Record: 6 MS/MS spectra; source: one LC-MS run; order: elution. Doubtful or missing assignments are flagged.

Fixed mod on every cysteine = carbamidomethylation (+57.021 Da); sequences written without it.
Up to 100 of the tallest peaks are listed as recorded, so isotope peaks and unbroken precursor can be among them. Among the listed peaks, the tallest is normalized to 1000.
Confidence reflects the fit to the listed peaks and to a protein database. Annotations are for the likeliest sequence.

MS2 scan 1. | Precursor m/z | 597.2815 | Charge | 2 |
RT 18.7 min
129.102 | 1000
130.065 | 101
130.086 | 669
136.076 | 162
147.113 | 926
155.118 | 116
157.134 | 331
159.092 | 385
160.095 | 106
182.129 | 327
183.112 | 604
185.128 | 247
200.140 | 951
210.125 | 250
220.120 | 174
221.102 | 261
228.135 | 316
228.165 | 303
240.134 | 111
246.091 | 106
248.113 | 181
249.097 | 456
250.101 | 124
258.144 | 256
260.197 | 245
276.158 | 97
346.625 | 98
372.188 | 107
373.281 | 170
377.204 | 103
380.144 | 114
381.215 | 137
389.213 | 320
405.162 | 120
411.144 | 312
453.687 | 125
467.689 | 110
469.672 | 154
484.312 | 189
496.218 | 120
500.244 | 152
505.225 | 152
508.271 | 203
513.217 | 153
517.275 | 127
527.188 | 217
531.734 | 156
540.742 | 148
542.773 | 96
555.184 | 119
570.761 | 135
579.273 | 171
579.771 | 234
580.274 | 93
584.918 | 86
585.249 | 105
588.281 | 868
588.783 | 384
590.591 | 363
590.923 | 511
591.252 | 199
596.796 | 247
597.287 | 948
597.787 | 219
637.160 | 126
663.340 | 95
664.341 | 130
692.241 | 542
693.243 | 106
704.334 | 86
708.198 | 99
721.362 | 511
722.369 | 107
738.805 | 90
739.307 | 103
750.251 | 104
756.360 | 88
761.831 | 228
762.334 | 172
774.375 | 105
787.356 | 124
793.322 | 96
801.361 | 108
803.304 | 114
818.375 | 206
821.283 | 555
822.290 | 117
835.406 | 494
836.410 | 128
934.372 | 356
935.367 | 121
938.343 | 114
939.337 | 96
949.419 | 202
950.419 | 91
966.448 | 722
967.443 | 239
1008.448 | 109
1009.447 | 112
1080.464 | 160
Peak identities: 147.113 (y1), 260.197 (y2), 373.281 (y3), 1009.447 (y8), 505.225 (y8²⁺), 1080.464 (y9), 540.742 (y9²⁺), 185.128 (b2), 555.184 (b5), 692.241 (b6), 346.625 (b6²⁺), 821.283 (b7), 411.144 (b7²⁺), 934.372 (b8), 467.689 (b8²⁺), 129.102 (y1-H2O), 130.086 (y1-NH3), 484.312 (y4-H2O), 774.375 (y6-H2O), 496.218 (y8-H2O²⁺), 531.734 (y9-H2O²⁺), 157.134 (a2), 527.188 (a5), 588.281 (parent-H2O²⁺), 597.287 (parent²⁺), 588.783 (parent-H2O²⁺ iso1), 597.787 (parent²⁺ iso1), 693.243 (b6 iso1), 822.290 (b7 iso1)
Top candidate: IAGCEHELLK plus an aluminium ion in place of three protons (+23.958 Da), site not determined [0.90]

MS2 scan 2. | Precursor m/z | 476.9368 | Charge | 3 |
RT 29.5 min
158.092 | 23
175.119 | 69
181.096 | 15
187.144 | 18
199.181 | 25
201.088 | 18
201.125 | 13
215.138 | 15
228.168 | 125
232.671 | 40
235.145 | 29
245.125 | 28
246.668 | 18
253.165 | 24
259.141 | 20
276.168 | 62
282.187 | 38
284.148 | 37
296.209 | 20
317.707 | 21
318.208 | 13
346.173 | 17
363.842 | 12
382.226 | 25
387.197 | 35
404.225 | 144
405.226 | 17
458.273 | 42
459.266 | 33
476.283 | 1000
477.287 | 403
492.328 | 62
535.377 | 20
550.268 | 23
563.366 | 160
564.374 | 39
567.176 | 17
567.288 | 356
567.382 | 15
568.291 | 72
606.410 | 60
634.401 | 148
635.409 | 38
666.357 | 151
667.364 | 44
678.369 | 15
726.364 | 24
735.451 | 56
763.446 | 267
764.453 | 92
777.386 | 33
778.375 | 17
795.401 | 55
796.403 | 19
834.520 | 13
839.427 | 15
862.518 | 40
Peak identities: 175.119 (y1), 276.168 (y2), 404.225 (y3), 567.288 (y4), 284.148 (y4²⁺), 666.357 (y5), 795.401 (y6), 296.209 (b2), 492.328 (b4), 246.668 (b4²⁺), 563.366 (b5), 282.187 (b5²⁺), 634.401 (b6), 317.707 (b6²⁺), 763.446 (b7), 382.226 (b7²⁺), 862.518 (b8), 158.092 (y1-NH3), 259.141 (y2-NH3), 387.197 (y3-NH3), 550.268 (y4-NH3), 777.386 (y6-H2O), 778.375 (y6-NH3), 606.410 (a6), 735.451 (a7), 834.520 (a8), 201.088 (int(AE)), 318.208 (b6²⁺ iso1), 405.226 (y3 iso1), 564.374 (b5 iso1), 568.291 (y4 iso1), 635.409 (b6 iso1), 667.364 (y5 iso1), 764.453 (b7 iso1), 796.403 (y6 iso1)
Top candidate: [Delta:H(2)C(2)]-LRPVAAEVYQTR [0.80]

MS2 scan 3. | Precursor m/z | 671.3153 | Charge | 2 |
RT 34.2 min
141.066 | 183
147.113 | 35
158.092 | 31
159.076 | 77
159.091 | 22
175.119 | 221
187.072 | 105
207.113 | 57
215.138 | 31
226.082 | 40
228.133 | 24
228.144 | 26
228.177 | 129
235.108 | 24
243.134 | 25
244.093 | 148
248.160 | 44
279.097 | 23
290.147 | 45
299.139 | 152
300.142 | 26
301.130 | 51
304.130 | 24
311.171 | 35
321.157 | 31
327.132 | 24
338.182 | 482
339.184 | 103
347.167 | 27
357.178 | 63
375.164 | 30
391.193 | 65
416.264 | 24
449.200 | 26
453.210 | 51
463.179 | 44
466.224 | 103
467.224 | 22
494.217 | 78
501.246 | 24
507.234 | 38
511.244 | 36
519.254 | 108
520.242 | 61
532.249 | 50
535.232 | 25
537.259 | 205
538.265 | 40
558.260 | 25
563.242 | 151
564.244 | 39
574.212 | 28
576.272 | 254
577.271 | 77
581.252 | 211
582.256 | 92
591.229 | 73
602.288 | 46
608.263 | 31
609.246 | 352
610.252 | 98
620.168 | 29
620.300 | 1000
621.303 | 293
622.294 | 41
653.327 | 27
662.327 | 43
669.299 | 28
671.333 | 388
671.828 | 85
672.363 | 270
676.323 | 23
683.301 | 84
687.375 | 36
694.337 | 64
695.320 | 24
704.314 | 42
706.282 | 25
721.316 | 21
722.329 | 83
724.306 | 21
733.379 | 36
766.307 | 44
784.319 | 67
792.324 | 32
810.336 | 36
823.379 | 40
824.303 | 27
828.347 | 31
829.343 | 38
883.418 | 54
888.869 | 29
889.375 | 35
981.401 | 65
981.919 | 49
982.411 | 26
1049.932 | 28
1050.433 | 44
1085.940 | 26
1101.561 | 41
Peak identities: 175.119 (y1), 290.147 (y2), 391.193 (y3), 519.254 (y4), 620.300 (y5), 733.379 (y6), 244.093 (b2), 357.178 (b3), 609.246 (b5), 722.329 (b6), 823.379 (b7), 158.092 (y1-NH3), 501.246 (y4-H2O), 602.288 (y5-H2O), 226.082 (b2-H2O), 591.229 (b5-H2O), 704.314 (b6-H2O), 581.252 (a5), 694.337 (a6), 582.256 (a5 iso1), 610.252 (b5 iso1), 621.303 (y5 iso1)
Top candidate: ENIIDLTQTDR, carrying an aluminium ion in place of three protons (+23.958 Da) at an undetermined site [0.90]

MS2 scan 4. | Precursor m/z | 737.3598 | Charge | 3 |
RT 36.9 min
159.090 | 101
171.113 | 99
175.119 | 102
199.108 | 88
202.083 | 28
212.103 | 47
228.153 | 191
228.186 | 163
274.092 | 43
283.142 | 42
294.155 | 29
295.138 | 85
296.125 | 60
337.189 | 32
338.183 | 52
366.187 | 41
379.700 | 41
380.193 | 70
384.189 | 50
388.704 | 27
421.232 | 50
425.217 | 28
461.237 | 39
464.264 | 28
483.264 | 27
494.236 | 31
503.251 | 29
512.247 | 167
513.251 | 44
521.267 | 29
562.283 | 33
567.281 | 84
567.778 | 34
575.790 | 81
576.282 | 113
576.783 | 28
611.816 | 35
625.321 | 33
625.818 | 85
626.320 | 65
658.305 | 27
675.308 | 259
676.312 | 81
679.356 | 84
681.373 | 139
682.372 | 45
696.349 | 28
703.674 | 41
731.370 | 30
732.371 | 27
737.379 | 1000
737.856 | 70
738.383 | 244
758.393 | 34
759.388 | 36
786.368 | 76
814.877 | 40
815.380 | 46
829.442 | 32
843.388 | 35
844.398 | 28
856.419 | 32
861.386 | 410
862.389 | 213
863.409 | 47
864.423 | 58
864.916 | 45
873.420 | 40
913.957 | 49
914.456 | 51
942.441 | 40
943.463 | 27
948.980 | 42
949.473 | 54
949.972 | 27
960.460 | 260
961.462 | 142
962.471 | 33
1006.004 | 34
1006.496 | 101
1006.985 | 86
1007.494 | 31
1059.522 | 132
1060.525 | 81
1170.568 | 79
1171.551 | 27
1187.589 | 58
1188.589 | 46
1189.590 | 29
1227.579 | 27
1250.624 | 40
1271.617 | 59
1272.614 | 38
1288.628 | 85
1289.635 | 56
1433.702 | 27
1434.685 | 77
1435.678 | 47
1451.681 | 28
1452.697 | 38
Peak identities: nothing assigned
Top candidate: unassigned

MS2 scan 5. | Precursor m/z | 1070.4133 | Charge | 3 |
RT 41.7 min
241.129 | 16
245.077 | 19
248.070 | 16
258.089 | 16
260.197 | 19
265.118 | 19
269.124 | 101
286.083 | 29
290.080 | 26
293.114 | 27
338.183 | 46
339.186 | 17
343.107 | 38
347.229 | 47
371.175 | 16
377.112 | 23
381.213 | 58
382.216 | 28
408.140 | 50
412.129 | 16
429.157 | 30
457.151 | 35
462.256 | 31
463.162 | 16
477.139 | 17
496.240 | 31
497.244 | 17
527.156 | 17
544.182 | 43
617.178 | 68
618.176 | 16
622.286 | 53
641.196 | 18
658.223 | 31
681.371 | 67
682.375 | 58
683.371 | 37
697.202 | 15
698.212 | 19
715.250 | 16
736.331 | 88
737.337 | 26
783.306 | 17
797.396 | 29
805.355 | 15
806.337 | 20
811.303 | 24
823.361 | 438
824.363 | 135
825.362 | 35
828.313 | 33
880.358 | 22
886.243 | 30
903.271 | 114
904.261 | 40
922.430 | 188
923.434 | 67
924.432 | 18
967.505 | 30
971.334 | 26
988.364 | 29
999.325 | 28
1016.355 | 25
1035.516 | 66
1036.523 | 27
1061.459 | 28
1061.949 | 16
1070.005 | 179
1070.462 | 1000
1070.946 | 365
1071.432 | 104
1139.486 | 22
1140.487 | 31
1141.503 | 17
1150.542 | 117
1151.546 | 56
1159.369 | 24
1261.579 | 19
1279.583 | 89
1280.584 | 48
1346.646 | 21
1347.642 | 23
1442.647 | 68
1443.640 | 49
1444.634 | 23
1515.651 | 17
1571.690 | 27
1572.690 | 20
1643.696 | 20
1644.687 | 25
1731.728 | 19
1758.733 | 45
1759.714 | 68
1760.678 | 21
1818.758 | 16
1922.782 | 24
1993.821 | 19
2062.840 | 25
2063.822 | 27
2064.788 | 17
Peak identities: 260.197 (y2), 347.229 (y3), 462.256 (y4), 622.286 (y5), 736.331 (y6), 823.361 (y7), 922.430 (y8), 1035.516 (y9), 1150.542 (y10), 1279.583 (y11), 1442.647 (y12), 1571.690 (y13), 1731.728 (y14), 1818.758 (y15), 286.083 (b2), 343.107 (b3), 457.151 (b4), 617.178 (b5), 903.271 (b8), 1016.355 (b9), 805.355 (y7-H2O), 806.337 (y7-NH3), 1261.579 (y11-H2O), 886.243 (b8-NH3), 999.325 (b9-NH3), 1159.369 (b10-NH3), 258.089 (a2), 429.157 (a4), 988.364 (a9), 245.077 (int(ED)), 248.070 (int(SC)), 265.118 (int(EY-CO)), 269.124 (int(PGN)), 290.080 (int(CE)), 293.114 (int(EY)), 377.112 (int(SCE)), 408.140 (int(YED)), 463.162 (int(CTNS)), 477.139 (int(SNCD)), 544.182 (int(PGNCD)), 658.223 (int(PGNCDN)), 618.176 (b5 iso1), 737.337 (y6 iso1), 824.363 (y7 iso1), 825.362 (y7 iso2), 923.434 (y8 iso1), 924.432 (y8 iso2), 1036.523 (y9 iso1), 1151.546 (y10 iso1), 1280.584 (y11 iso1), 1443.640 (y12 iso1), 1444.634 (y12 iso2), 1572.690 (y13 iso1)
Top candidate: [Formyl]-CPGNCDNGLCTNSCEYEDLVSNCDSLK [0.85]

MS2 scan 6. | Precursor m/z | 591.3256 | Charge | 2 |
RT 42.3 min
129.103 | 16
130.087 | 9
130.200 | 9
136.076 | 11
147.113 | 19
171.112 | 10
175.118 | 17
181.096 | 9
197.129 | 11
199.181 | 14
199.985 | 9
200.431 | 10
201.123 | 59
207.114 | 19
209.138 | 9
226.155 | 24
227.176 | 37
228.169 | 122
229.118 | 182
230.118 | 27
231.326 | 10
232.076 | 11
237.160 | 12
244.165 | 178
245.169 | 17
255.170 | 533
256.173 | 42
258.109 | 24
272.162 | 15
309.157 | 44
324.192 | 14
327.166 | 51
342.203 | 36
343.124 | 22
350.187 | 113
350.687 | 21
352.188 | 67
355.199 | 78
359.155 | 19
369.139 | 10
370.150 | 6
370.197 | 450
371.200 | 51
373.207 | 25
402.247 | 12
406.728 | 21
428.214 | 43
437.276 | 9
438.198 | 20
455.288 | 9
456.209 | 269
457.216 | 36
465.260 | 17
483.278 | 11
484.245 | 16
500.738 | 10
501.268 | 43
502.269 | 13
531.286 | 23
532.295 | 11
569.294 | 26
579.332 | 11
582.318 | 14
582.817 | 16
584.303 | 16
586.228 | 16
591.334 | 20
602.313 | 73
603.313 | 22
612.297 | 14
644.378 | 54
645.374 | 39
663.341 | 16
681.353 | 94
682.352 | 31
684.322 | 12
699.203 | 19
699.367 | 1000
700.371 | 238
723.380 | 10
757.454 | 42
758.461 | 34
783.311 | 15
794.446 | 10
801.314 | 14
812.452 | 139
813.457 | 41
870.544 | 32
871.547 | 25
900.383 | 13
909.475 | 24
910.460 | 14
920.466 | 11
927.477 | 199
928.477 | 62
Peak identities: 147.113 (y1), 244.165 (y2), 373.207 (y3), 501.268 (y4), 602.313 (y5), 699.367 (y6), 350.187 (y6²⁺), 812.452 (y7), 406.728 (y7²⁺), 927.477 (y8), 255.170 (b2), 370.197 (b3), 483.278 (b4), 129.103 (y1-H2O), 130.087 (y1-NH3), 226.155 (y2-H2O), 355.199 (y3-H2O), 484.245 (y4-NH3), 584.303 (y5-H2O), 681.353 (y6-H2O), 794.446 (y7-H2O), 909.475 (y8-H2O), 910.460 (y8-NH3), 237.160 (b2-H2O), 352.188 (b3-H2O), 920.466 (b8-H2O), 227.176 (a2), 342.203 (a3), 455.288 (a4), 582.318 (parent-H2O²⁺), 582.817 (parent-NH3²⁺), 201.123 (int(LD-CO)), 229.118 (int(LD)), 258.109 (int(QE)), 309.157 (int(PTQ-H2O)), 327.166 (int(PTQ)), 359.155 (int(TQE)), 456.209 (int(PTQE)), 245.169 (y2 iso1), 256.173 (b2 iso1), 350.687 (y6²⁺ iso1), 371.200 (b3 iso1), 457.216 (int(PTQE) iso1), 502.269 (y4 iso1), 603.313 (y5 iso1), 682.352 (y6-H2O iso1), 700.371 (y6 iso1), 813.457 (y7 iso1), 928.477 (y8 iso1)
Top candidate: [Formyl]-ILDLPTQEPK [0.60]

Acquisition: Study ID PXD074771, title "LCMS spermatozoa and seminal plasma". The sample under study is from Equus caballus. Ejaculates separated into seminal plasma and sperm pellet; proteins digested and analysed by Vanquish nanoLC with Orbitrap Exploris 240 in DDA mode; Sequest HT search against horse UniProt proteome, 1% FDR. Sample conditions: material: spermatozoa (semen pellet). Digestion enzyme: trypsin. These are HCD spectra.